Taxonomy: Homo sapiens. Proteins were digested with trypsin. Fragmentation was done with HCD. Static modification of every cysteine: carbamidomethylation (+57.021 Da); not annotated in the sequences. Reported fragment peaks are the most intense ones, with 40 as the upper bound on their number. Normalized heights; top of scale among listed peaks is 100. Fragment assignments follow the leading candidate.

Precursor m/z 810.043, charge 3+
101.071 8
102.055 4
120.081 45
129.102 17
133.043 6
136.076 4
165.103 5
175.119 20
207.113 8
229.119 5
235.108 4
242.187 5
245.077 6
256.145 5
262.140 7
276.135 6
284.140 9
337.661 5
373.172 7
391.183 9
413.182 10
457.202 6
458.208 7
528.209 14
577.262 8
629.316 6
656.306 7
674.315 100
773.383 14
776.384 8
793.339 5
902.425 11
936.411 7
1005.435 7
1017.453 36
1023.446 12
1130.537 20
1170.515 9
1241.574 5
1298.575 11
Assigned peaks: 262.140 y2, 391.183 y3, 577.262 y4, 674.315 y5, 337.661 y5²⁺, 773.383 y6, 902.425 y7, 1017.453 y8, 1130.537 y9, 242.187 b2, 629.316 b5, 776.384 b6, 936.411 b7, 1023.446 b8, 1170.515 b9, 1298.575 b10, 129.102 y1-H2O, 373.172 y3-H2O, 656.306 y5-H2O, 1241.574 y10-NH3, 1005.435 b8-H2O, 207.113 internal-SF-CO, 229.119 internal-IN(deam), 235.108 internal-SF, 245.077 internal-N(deam)E, 256.145 internal-PW-CO, 276.135 internal-FQ, 284.140 internal-PW, 413.182 internal-PWE, 528.209 internal-PWED, 101.071 imm. Q, 102.055 imm. E, 120.081 imm. F, 133.043 imm. C(cam)
Candidates:
* LKEEEFCSFQIN(deam)EVPWEDK | near certain, 99%
PTMs: deamidation on N12
Chemical formula: C109H158N24O37S
Monoisotopic mass: 2427.0940 Da
Explained intensity: 91%
Precursor neutral mass: 2427.107 Da
Residues whose order the peaks leave open: L1-K2, D18-K19